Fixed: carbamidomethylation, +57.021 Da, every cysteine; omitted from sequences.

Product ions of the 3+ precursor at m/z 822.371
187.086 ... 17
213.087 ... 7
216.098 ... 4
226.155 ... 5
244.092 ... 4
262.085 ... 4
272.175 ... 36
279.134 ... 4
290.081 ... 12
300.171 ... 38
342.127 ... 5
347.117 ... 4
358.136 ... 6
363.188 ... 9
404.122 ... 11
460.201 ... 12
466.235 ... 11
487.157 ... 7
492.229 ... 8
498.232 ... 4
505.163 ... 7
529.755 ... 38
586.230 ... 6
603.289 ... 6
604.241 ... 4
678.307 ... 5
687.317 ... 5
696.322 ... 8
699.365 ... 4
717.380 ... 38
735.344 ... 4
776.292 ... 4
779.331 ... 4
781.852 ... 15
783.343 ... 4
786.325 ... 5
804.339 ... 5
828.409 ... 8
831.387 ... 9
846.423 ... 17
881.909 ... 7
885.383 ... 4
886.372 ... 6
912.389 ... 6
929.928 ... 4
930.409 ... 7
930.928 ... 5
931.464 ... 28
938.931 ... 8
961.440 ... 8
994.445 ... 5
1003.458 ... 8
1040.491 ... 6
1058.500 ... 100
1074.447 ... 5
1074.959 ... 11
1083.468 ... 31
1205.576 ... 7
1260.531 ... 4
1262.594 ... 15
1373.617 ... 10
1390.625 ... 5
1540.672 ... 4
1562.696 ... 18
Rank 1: LWCENTVGDQGFPDEPKESEK
How sure: firm, 99%
Alternative assignments: none in contention
Modifications: only the fixed ones; Molecular formula: C106H157N27O39S; Backbone bonds with an ion: 14 of 20; Source protein: Neutrophil cytosol factor 2 (NCF2, P19878); Residues: 424-444; Organism: Homo sapiens; Order not shown by the fragments: L1-W2, G8-Q10, P16-K17, S19-K21
Fragment assignments: 363.188 = y3, 492.229 = y4, 717.380 = y6, 846.423 = y7, 961.440 = y8, 1058.500 = y9, 529.755 = y9^2, 1205.576 = y10, 603.289 = y10^2, 1262.594 = y11, 1562.696 = y14, 781.852 = y14^2, 831.387 = y15^2, 881.909 = y16^2, 938.931 = y17^2, 1003.458 = y18^2, 1083.468 = y19^2, 300.171 = b2, 460.201 = b3, 804.339 = b6, 1260.531 = b11, 699.365 = y6-H2O, 828.409 = y7-H2O, 1040.491 = y9-H2O, 1373.617 = y12-NH3, 687.317 = y12-NH3^2, 929.928 = y17-H2O^2, 994.445 = y18-H2O^2, 1074.959 = y19-NH3^2, 786.325 = b6-H2O, 886.372 = b7-NH3, 272.175 = a2, 213.087 = internal-PD, 216.098 = internal-NT, 226.155 = internal-PK, 244.092 = internal-EN, 262.085 = internal-CE-CO, 290.081 = internal-CE, 342.127 = internal-PDE, 347.117 = internal-WC, 358.136 = internal-GDQG, 404.122 = internal-CEN, 696.322 = internal-PDEPKE

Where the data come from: Source species: Homo sapiens. Sample details: material: peripheral blood mononuclear cell nuclear extract; treatment: none (nuclear proteome); extract: nuclear extract, FASP digest; method: label-free, SAX fractionation; fraction: SAX pH 3. The data were collected using HCD fragmentation.